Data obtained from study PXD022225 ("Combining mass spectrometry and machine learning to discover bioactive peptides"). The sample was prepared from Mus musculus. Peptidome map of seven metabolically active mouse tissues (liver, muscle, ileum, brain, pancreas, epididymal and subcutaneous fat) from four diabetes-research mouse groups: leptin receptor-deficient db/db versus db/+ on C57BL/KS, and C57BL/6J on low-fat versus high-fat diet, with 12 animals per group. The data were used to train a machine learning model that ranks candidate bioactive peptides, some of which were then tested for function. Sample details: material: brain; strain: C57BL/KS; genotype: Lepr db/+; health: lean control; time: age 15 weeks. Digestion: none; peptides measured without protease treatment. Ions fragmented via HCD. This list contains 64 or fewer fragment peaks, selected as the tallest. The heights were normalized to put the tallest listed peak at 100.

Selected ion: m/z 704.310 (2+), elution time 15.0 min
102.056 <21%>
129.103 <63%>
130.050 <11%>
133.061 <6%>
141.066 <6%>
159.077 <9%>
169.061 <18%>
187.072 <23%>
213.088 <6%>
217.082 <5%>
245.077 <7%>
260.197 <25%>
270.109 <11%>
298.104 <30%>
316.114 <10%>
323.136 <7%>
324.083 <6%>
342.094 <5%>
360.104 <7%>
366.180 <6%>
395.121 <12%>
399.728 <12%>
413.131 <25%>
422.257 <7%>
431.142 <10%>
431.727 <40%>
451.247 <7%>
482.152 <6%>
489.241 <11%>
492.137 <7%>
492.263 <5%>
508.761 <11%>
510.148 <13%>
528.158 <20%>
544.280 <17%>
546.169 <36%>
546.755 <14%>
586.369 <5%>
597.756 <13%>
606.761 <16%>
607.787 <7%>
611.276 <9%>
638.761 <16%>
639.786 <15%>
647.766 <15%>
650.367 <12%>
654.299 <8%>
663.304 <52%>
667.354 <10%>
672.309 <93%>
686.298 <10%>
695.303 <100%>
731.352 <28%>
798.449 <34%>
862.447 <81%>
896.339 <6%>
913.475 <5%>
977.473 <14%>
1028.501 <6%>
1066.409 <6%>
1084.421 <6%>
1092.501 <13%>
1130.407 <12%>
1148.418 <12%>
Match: EGEDDPDRSM(ox)KL [99%]
Modified residues: oxidation on M10
Molecular formula: C55H90N16O25S
Backbone bonds with an ion: 8 of 11
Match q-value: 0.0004
Fragment ions: 260.20 = y2, 650.37 = y5, 862.45 = y7, 431.73 = y7^2, 977.47 = y8, 489.24 = y8^2, 1092.50 = y9, 546.76 = y9^2, 611.28 = y10^2, 639.79 = y11^2, 187.07 = b2, 316.11 = b3, 431.14 = b4, 546.17 = b5, 1148.42 = b10, 638.76 = b11^2, 586.37 = y5-CH4SO, 798.45 = y7-CH4SO, 399.73 = y7-CH4SO^2, 913.48 = y8-CH4SO, 1028.50 = y9-CH4SO, 607.79 = y11-CH4SO^2, 169.06 = b2-H2O, 298.10 = b3-H2O, 413.13 = b4-H2O, 528.16 = b5-H2O, 896.34 = b8-H2O, 1084.42 = b10-CH4SO, 1130.41 = b10-H2O, 102.06 = a1, 159.08 = a2, 672.31 = p-CH4SO^2, 695.30 = p-H2O^2, 213.09 = DP internal, 217.08 = ED-CO internal, 245.08 = ED internal, 342.09 = EDD-H2O internal, 360.10 = EDD internal, 731.35 = PDRSM(ox)K internal